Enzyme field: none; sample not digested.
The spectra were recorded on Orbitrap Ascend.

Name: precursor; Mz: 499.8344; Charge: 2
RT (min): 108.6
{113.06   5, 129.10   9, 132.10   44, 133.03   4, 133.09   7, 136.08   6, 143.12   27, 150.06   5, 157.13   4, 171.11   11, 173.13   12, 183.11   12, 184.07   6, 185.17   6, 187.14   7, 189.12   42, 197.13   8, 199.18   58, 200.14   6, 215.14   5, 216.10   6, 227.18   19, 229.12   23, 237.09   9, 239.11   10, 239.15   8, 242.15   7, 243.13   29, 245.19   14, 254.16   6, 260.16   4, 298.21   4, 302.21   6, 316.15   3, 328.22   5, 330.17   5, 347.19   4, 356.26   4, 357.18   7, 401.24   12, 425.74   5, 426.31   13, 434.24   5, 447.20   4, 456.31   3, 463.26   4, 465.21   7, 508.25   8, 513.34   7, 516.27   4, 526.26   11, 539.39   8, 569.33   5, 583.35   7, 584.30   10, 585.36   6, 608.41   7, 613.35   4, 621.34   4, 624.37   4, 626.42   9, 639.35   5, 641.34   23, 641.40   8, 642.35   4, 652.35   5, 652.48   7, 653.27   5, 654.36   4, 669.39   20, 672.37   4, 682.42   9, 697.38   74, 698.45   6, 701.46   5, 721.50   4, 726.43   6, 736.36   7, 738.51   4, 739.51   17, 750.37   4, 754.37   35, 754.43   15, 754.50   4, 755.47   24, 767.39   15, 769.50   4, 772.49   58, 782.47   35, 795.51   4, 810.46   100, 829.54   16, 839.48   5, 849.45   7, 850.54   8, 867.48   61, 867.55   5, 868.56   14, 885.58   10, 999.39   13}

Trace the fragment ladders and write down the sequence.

Precursor m/z 499.8344 at 2+ works out to 997.654 Da neutral mass.

The y-ion series, read from the C-terminus, with a start of 19.018 (water plus a proton):
y1 132.10: +113.08 = L/I
y2 260.16: +128.06 = Q
y3 347.19: +87.03 = S
y 701.46: +354.27 = residues left unassigned
y 772.49: +71.03 = A
y 885.58: +113.09 = L/I
Subtract the last y ion from the whole peptide (MH+): 113.08 = L/I

b-ion series, N-terminus onward, starting at 1.007 (a proton):
b2 227.18: +226.17 = perhaps L/I + L/I
b3 298.21: +71.03 = A
b4 426.31: +128.10 = K
b5 539.39: +113.08 = L/I
b6 652.48: +113.09 = L/I
b7 739.51: +87.03 = S
Beyond the last b ion, up to the whole peptide (MH+, less water): 241.14 = a gap that could be L/I + Q

LLAKLLSQL matches; calculated mass 997.654 Da. The masses do not tell L from I, so that choice is not read from the ladders.

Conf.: 0.99
Labelled peaks:
132.10: y1
199.18: a2
227.18: b2
242.15: y2-H2O
243.13: y2-NH3
260.16: y2
298.21: b3
330.17: y3-NH3
347.19: y3
426.31: b4
539.39: b5
652.48: b6
701.46: y6
721.50: b7-H2O
739.51: b7
755.47: y7-NH3
772.49: y7
850.54: b8-NH3
885.58: y8